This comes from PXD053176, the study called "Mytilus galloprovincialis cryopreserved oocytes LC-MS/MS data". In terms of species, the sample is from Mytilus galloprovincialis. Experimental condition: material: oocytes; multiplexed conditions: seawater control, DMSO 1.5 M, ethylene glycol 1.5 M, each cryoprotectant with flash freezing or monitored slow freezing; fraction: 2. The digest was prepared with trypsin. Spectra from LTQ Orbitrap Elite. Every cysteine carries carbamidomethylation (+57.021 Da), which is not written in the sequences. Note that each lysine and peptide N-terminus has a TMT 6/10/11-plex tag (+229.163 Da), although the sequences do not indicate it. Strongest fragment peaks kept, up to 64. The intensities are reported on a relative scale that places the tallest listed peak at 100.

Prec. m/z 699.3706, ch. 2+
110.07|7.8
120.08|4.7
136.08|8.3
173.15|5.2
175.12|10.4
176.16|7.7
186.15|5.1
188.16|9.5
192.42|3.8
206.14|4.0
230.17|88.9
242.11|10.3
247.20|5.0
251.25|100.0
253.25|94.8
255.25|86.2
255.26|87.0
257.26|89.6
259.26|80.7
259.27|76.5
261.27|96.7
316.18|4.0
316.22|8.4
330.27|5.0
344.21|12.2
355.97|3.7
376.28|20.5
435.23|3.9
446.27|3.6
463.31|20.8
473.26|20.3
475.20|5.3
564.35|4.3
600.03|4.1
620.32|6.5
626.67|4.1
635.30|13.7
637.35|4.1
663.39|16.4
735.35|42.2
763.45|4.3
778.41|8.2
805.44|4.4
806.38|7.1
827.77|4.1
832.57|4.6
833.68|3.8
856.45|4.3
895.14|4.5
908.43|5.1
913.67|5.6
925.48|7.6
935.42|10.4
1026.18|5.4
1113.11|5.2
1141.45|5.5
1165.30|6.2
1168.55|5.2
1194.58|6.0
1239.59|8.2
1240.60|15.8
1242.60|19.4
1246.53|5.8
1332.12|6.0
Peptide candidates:
* NEFDAESK (confidence 90%)
Mods: only the fixed ones | Monoisotopic mass: 1396.7240 Da | Mass error: +1.9 ppm | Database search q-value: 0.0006 | Protein: Ras-related protein Rab-25 (MGAL_10B033617, A0A8B6D857) | Taxon: Mytilus galloprovincialis | Measured neutral mass: 1396.727 Da
Assignments: y1 (376.28), y2 (463.31), y4 (663.39), y5 (778.41), y6 (925.48), b1 (344.21), b2 (473.26), b3 (620.32), b4 (735.35), b5 (806.38), b6 (935.42), a1 (316.22), F immonium (120.08), cleaved tag (230.17)